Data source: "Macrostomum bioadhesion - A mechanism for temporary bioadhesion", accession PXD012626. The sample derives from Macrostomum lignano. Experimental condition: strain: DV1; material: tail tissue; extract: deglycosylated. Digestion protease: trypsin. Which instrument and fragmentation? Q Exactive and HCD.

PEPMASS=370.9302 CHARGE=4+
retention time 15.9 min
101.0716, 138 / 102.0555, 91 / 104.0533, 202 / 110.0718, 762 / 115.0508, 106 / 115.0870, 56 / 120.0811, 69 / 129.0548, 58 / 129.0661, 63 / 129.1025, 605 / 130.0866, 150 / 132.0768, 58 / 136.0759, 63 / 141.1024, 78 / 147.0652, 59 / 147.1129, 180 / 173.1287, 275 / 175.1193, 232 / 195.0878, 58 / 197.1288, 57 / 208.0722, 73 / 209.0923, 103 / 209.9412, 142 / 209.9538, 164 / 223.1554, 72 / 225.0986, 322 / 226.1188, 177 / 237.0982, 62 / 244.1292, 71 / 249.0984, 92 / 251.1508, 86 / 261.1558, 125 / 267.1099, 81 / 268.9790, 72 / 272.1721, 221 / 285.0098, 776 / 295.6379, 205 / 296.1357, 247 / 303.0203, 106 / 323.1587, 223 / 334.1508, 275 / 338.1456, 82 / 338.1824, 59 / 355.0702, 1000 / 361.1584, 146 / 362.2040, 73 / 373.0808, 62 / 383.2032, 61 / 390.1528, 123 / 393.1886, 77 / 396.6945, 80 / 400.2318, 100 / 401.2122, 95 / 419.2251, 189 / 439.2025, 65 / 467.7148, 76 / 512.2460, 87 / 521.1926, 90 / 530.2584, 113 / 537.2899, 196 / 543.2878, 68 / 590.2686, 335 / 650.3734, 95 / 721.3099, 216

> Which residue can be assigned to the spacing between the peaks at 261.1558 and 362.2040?
The spacing comes out at 101.0482. That corresponds to threonine (T), residue mass 101.0477.

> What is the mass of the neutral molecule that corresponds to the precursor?
The value is 1479.692 Da, the product of (m/z − 1.00728) and 4.

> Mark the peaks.
| m/z | ion |
|---|---|
| 147.1129 | y1 +K |
| 261.1558 | y2 +N |
| 362.2040 | y3 +T |
| 419.2251 | y4 +G |
| 338.1824 | b3 +SIH |
| 590.2686 | b5 +HD |
| 295.6379 | b5++ |
| 721.3099 | b6 +M |
| 361.1584 | b6++ |
| 439.2025 | b8++ +VG |
| 467.7148 | b9++ +G |
| 129.1025 | y1-H2O |
| 130.0866 | y1-NH3 |
| 244.1292 | y2-NH3 |
| 401.2122 | y4-H2O |
| 530.2584 | y5-NH3 |
| 173.1287 | a2 |
| 390.1528 | HHD internal |
| 521.1926 | HHDM internal |
| 101.0716 | imm(Q) |
| 104.0533 | imm(M) |
| 110.0718 | imm(H) |

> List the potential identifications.
SIHHDMVGGQGTNK (prob. 0.98)

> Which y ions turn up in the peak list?
y1, y2, y3 and y4.

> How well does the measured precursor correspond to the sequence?
The calculated m/z equals 370.9295; accordingly, the error equals +1.9 ppm.

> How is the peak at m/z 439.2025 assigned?
m/z 439.2025 is b8++: the first 8 residues (SIHHDMVG), charge 2+.

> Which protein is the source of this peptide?
Reticulocalbin-3 (A0A1I8GET2), residues 160 to 173; number of other genes with the same peptide: 2.